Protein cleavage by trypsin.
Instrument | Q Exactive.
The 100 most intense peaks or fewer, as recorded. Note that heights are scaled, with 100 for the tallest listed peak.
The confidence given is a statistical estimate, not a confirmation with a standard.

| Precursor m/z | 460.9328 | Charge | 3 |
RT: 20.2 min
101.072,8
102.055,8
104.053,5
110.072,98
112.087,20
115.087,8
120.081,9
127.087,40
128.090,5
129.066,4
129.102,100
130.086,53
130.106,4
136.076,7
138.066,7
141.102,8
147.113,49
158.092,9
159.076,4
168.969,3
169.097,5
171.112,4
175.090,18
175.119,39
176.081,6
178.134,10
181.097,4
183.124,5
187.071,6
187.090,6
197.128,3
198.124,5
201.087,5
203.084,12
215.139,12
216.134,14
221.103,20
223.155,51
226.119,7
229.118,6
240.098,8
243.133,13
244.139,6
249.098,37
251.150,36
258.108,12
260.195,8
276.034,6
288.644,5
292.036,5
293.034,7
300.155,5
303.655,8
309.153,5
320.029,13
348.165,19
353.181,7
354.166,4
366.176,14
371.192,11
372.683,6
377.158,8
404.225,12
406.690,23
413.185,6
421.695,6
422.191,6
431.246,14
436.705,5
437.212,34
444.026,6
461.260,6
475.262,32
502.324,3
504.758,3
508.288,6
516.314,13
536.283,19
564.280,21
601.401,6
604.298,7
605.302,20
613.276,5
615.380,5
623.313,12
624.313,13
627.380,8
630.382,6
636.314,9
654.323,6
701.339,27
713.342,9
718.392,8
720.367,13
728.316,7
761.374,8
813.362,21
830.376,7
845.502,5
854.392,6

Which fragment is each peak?
y1 at 147.11; y2 at 260.20; y4 at 502.32; y5 at 630.38; y7 at 845.50; b2 at 251.15; b3 at 366.18; b4 at 437.21; b5 at 536.28; b6 at 623.31; b9 2+ at 504.76; y1-H2O at 129.10; y1-NH3 at 130.09; b3-H2O at 348.17; b6-H2O at 605.30; a2 at 223.16; a5 at 508.29; internal-IDA at 300.16; internal-QEI-H2O at 353.18; internal-QEI at 371.19; immonium Q at 101.07; immonium E at 102.06; immonium H at 110.07; y1-H2O iso1 at 130.11

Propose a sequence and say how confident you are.
HIDAVSKQEIIK (0.99)

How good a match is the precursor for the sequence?
The error is -0.5 ppm, given a calculated m/z of 460.9330.

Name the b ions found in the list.
b2, b3, b4, b5, b6 and b9.

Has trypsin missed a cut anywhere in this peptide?
Yes, 1; the enzyme did not cut after K7.